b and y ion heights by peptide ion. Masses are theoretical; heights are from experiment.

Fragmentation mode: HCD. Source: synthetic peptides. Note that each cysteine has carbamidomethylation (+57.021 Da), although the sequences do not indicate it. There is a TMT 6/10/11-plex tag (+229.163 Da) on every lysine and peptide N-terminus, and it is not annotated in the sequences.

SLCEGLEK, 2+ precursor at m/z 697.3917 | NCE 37
376.276 ... 100 y1, 317.202 ... 86 b1, 675.424 ... 59 y4, 776.381 ... 52 b5, 719.360 ... 46 b4
1018.508 ... 45 b7, 430.286 ... 40 b2, 505.318 ... 37 y2, 964.497 ... 37 y6, 889.465 ... 33 b6
590.317 ... 31 b3, 804.466 ... 29 y5, 1077.581 ... 19 y7

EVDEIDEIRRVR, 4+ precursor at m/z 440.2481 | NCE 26
472.275 ... 100 y7 2+, 573.308 ... 65 b3, 702.351 ... 63 b4, 528.817 ... 53 y8 2+, 352.881 ... 43 y8 3+
458.281 ... 33 b2, 359.213 ... 31 b1, 276.844 ... 28 y6 3+, 593.339 ... 26 y9 2+, 395.895 ... 24 y9 3+
650.852 ... 18 y10 2+, 414.762 ... 17 y6 2+, 434.237 ... 11 y10 3+, 233.829 ... 10 y5 3+, 350.240 ... 7 y5 2+
930.462 ... 7 b6, 215.648 ... 5 y3 2+, 700.386 ... 5 y11 2+, 430.288 ... 4 y3, 495.602 ... 4 b10 3+
175.119 ... 3 y1, 315.186 ... 3 y7 3+, 467.260 ... 2 y11 3+, 815.435 ... 2 b5, 1059.504 ... 2 b7

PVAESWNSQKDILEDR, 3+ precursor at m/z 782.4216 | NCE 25
175.119 ... 100 y1, 850.954 ... 100 b11 2+, 290.146 ... 78 y2, 645.357 ... 67 y5, 1086.073 ... 56 b15 2+
1028.559 ... 44 b14 2+, 626.371 ... 22 b4, 860.447 ... 22 y12 2+, 426.291 ... 11 b2, 793.441 ... 11 b10 2+
907.496 ... 11 b12 2+, 960.487 ... 11 y14 2+

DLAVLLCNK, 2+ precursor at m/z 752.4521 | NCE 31
628.387 ... 100 b4, 876.517 ... 92 y5, 529.318 ... 88 b3, 650.349 ... 77 y3, 741.471 ... 77 b5
763.433 ... 72 y4, 345.197 ... 67 b1, 975.586 ... 58 y6, 1159.707 ... 50 y8, 1046.623 ... 48 y7
854.555 ... 47 b6, 458.281 ... 37 b2, 490.319 ... 13 y2, 376.276 ... 10 y1, 1014.586 ... 10 b7

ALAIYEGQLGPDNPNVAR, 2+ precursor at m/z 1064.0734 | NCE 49
301.207 ... 100 b1, 414.291 ... 77 b2, 485.328 ... 59 b3, 175.119 ... 22 y1, 598.413 ... 19 b4
670.363 ... 12 y6, 556.320 ... 8 y5, 246.156 ... 5 y2, 761.476 ... 5 b5, 345.224 ... 3 y3
890.518 ... 3 b6, 947.540 ... 2 b7, 459.267 ... 1 y4

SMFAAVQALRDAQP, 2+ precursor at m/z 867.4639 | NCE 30
809.932 ... 100 b13 2+, 710.384 ... 28 b11 2+, 836.454 ... 14 b6, 745.903 ... 12 b12 2+, 595.311 ... 11 b3
737.385 ... 10 b5, 317.202 ... 9 b1, 652.871 ... 9 b10 2+, 666.348 ... 9 b4, 1139.617 ... 9 y11
448.243 ... 8 b2, 997.543 ... 7 y9, 1068.580 ... 7 y10, 1286.685 ... 6 y12, 898.474 ... 5 y8
1035.549 ... 5 b8, 770.416 ... 4 y7, 1417.726 ... 4 y13, 116.071 ... 3 y1, 586.294 ... 3 y5
964.512 ... 3 b7, 1148.634 ... 3 b9, 244.129 ... 2 y2